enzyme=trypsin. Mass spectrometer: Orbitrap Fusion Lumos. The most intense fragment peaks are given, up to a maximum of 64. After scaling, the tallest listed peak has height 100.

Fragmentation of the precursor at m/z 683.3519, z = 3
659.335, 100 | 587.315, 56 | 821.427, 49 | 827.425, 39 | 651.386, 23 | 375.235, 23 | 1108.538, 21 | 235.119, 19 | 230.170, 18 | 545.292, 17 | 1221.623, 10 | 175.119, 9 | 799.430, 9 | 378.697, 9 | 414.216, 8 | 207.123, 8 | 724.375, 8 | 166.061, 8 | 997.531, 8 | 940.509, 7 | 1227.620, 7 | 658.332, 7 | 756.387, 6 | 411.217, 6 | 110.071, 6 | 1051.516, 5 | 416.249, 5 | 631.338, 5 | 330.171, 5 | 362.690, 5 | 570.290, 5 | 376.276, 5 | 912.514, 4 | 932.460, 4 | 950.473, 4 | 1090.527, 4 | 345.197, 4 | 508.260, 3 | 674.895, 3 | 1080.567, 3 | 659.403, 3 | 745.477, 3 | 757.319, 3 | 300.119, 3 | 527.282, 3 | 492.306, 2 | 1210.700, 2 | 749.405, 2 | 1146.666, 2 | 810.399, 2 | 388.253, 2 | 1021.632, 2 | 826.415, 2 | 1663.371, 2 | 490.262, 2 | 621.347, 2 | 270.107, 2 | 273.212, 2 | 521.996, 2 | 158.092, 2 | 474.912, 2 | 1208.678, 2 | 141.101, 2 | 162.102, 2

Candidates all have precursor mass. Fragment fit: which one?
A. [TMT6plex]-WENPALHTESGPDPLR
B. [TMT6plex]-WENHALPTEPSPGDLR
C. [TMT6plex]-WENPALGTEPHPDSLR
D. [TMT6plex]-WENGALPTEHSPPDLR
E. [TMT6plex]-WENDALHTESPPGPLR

Option C. b and y ions matched to peaks: 9 for A, 4 for B, 20 for C, 11 for D and 4 for E.

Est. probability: 0.99
Interpreted peaks: immonium H 110.071, y1-NH3+ 158.092, y1+ 175.119, int PH-CO 207.123, intact tag 230.170, int PH 235.119, int PDS 300.119, y6++ 362.690, y3+ 375.235, a1+ 388.253, y7++ 411.217, b1+ 416.249, y4+ 490.262, b2-H2O+ 527.282, b2+ 545.292, y5-NH3+ 570.290, y5+ 587.315, a3+ 631.338, b3+ 659.335, y6+ 724.375, b4+ 756.387, a5+ 799.430, b5-NH3+ 810.399, y7+ 821.427, b5+ 827.425, a6+ 912.514, y8-H2O+ 932.460, b6+ 940.509, y8+ 950.473, b7+ 997.531, y9+ 1051.516, b8-H2O+ 1080.567, y10-H2O+ 1090.527, y10+ 1108.538, y11+ 1221.623, b9+ 1227.620